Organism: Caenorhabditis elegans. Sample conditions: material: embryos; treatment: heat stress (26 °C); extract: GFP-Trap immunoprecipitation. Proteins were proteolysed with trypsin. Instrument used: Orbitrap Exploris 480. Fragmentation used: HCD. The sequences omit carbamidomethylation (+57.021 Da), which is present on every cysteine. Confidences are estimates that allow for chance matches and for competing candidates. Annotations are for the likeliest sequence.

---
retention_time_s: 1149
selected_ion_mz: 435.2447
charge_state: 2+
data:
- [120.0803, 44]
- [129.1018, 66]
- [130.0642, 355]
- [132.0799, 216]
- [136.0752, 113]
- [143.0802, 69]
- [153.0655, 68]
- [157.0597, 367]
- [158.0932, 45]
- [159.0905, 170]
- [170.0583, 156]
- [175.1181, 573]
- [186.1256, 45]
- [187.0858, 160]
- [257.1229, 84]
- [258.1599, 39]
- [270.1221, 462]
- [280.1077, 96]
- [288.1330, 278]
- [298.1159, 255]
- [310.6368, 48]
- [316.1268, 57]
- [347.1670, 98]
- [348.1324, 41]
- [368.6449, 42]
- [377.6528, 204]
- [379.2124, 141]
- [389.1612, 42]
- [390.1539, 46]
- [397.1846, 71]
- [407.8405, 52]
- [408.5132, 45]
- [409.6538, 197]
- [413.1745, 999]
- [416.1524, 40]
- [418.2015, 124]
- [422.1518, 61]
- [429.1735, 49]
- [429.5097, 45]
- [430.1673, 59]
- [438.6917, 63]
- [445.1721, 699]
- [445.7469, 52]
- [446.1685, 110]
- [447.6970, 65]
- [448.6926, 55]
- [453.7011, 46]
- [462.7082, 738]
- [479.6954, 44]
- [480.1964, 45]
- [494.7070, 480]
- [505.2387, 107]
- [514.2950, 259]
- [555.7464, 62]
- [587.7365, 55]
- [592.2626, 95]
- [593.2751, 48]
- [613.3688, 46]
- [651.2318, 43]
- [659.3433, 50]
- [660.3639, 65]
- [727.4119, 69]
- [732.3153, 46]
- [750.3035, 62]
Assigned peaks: b2 143.0802; y1-NH3 158.0932; y1 175.1181; b3 257.1229; y4 514.2950; y5 613.3688; y6 727.4119
Best match: AANVPLER
Conf.: high
Molecular formula: C37H64N12O12
Share of listed intensity explained: 12%
Bond coverage: 4 of 7
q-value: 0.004
Observed mass: 868.475 Da
Stretches of unproven order: P5-E7